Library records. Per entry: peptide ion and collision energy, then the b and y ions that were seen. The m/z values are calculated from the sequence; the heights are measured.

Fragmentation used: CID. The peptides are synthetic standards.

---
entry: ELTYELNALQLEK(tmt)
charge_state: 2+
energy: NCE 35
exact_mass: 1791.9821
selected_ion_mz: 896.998
mass: [376.276, 505.318, 507.245, 522.816, 618.402, 643.880, 725.411, 746.461, 749.372, 775.935, 832.477, 859.545, 863.415, 930.582, 1044.625, 1047.536, 1157.709, 1175.594, 1288.678, 1417.721, 1449.815]
abundance: [82.9, 51.2, 2.4, 2.4, 41.5, 11.0, 2.4, 3.7, 2.4, 15.9, 8.5, 13.4, 8.5, 2.4, 1.2, 4.9, 30.5, 20.7, 23.2, 100.0, 1.2]
assignment: ["y1", "y2", "b4", "y7^2+", "y3", "y9^2+", "y10^2+", "y4", "b6", "y11^2+", "y12^2+", "y5", "b7", "y6", "y7", "b9", "y8", "b10", "b11", "b12", "y10"]

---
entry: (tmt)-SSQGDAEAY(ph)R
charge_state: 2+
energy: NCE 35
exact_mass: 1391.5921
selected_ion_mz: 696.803
mass: [317.202, 402.650, 404.234, 418.149, 489.186, 495.190, 532.293, 538.706, 589.314, 618.228, 689.265, 704.341, 775.378, 804.292, 861.314, 904.421, 975.458, 1076.404, 1218.488]
abundance: [12.0, 2.0, 9.0, 5.0, 39.0, 1.0, 17.0, 3.0, 13.0, 8.0, 85.0, 100.0, 16.0, 6.0, 20.0, 59.0, 18.0, 12.0, 15.0]
assignment: ["b1", "y6^2+", "b2", "y2", "y3", "y8^2+", "b3", "y9^2+", "b4", "y4", "y5", "b5", "b6", "y6", "y7", "b7", "b8", "y9", "b9"]

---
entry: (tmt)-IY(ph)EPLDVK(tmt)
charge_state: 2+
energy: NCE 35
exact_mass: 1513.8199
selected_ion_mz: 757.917
mass: [343.254, 376.276, 475.344, 586.284, 586.794, 590.371, 703.455, 715.327, 800.508, 812.379, 925.463, 929.551, 1040.490, 1139.559, 1172.580]
abundance: [9.0, 24.0, 93.0, 6.0, 2.0, 15.0, 2.0, 35.0, 32.0, 1.0, 15.0, 5.0, 100.0, 16.0, 10.0]
assignment: ["b1", "y1", "y2", "b2", "y7^2+", "y3", "y4", "b3", "y5", "b4", "b5", "y6", "b6", "b7", "y7"]

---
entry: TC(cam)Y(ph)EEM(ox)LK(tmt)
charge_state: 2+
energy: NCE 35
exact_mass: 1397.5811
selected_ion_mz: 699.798
mass: [262.086, 376.276, 489.360, 505.115, 569.259, 634.158, 636.395, 649.274, 763.200, 765.438, 894.480, 910.236, 1023.320, 1137.510]
abundance: [11.0, 100.0, 51.0, 17.0, 13.0, 19.0, 42.0, 18.0, 14.0, 29.0, 32.0, 12.0, 32.0, 39.0]
assignment: ["b2", "y1", "y2", "b3", "y6^2+", "b4", "y3", "y7^2+", "b5", "y4", "y5", "b6", "b7", "y6"]

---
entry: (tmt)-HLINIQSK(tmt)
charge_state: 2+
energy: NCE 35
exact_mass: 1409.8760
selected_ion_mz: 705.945
mass: [354.224, 367.229, 376.276, 463.308, 480.313, 591.366, 593.397, 818.493, 820.524, 931.577, 948.583, 1035.615, 1044.661]
abundance: [2.0, 76.0, 37.0, 52.0, 87.0, 64.0, 87.0, 100.0, 39.0, 86.0, 33.0, 9.0, 77.0]
assignment: ["b4^2+", "b1", "y1", "y2", "b2", "y3", "b3", "y5", "b5", "y6", "b6", "b7", "y7"]

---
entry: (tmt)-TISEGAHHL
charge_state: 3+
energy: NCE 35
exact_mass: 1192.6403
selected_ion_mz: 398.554
mass: [132.102, 203.614, 239.132, 267.643, 269.161, 331.218, 332.164, 375.680, 406.220, 432.222, 444.302, 463.251, 477.257, 531.334, 534.278, 660.377, 663.321, 717.398, 750.353, 788.435, 925.494]
abundance: [9.8, 6.6, 9.8, 78.7, 16.4, 16.4, 13.1, 34.4, 18.0, 3.3, 100.0, 9.8, 14.8, 93.5, 90.2, 27.9, 16.4, 13.1, 3.3, 3.3, 3.3]
assignment: ["y1", "y3^2+", "y4^2+", "y5^2+", "y2", "b1", "y6^2+", "y7^2+", "y3", "y8^2+", "b2", "b7^2+", "y4", "b3", "y5", "b4", "y6", "b5", "y7", "b6", "b7"]

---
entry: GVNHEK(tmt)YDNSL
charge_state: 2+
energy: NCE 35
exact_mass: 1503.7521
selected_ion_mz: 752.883
mass: [269.124, 408.199, 448.204, 484.766, 529.285, 537.242, 549.287, 586.799, 611.267, 617.817, 643.820, 674.838, 687.336, 724.373, 894.500, 968.525, 1057.563, 1097.568, 1172.590, 1234.627, 1348.669]
abundance: [2.0, 9.0, 14.0, 3.0, 24.0, 21.0, 7.0, 91.0, 9.0, 22.0, 59.0, 51.0, 100.0, 21.0, 10.0, 28.0, 3.0, 20.0, 4.0, 4.0, 11.0]
assignment: ["b5^2+", "b4", "y4", "y6^2+", "b7^2+", "b5", "y7^2+", "b8^2+", "y5", "y8^2+", "b9^2+", "y9^2+", "b10^2+", "y10^2+", "b6", "y6", "b7", "y7", "b8", "y8", "y9"]

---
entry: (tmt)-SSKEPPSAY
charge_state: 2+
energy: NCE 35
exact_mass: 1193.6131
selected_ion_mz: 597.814
mass: [182.081, 253.118, 379.716, 404.234, 428.242, 437.203, 471.758, 507.277, 532.329, 534.256, 661.372, 663.298, 758.425, 942.509]
abundance: [2.0, 1.0, 2.0, 4.0, 7.0, 7.0, 20.0, 100.0, 10.0, 53.0, 49.0, 6.0, 6.0, 3.0]
assignment: ["y1", "y2", "b5^2+", "b2", "b6^2+", "y4", "b7^2+", "b8^2+", "b3", "y5", "b4", "y6", "b5", "b7"]

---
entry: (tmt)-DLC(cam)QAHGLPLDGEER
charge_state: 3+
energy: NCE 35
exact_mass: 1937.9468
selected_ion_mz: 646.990
mass: [304.162, 345.197, 408.198, 433.204, 458.281, 464.740, 477.737, 490.226, 506.248, 561.781, 562.790, 597.299, 605.253, 611.316, 618.312, 667.858, 718.337, 725.372, 746.370, 753.882, 797.886, 815.389, 817.408, 818.404, 882.925, 928.473, 954.466, 985.495, 1011.488, 1122.554, 1124.572]
abundance: [11.0, 3.0, 4.0, 1.0, 3.0, 5.0, 36.0, 24.0, 100.0, 16.0, 86.0, 2.0, 8.0, 28.0, 13.0, 3.0, 4.0, 29.0, 9.0, 2.0, 10.0, 96.0, 34.0, 20.0, 9.0, 8.0, 2.0, 29.0, 1.0, 4.0, 5.0]
assignment: ["y2", "b1", "y7^2+", "y3", "b2", "y8^2+", "b6^2+", "y4", "b7^2+", "y10^2+", "b8^2+", "y11^2+", "y5", "b9^2+", "b3", "b10^2+", "y6", "b11^2+", "b4", "b12^2+", "y14^2+", "y7", "b5", "b13^2+", "b14^2+", "y8", "b6", "y9", "b7", "y10", "b8"]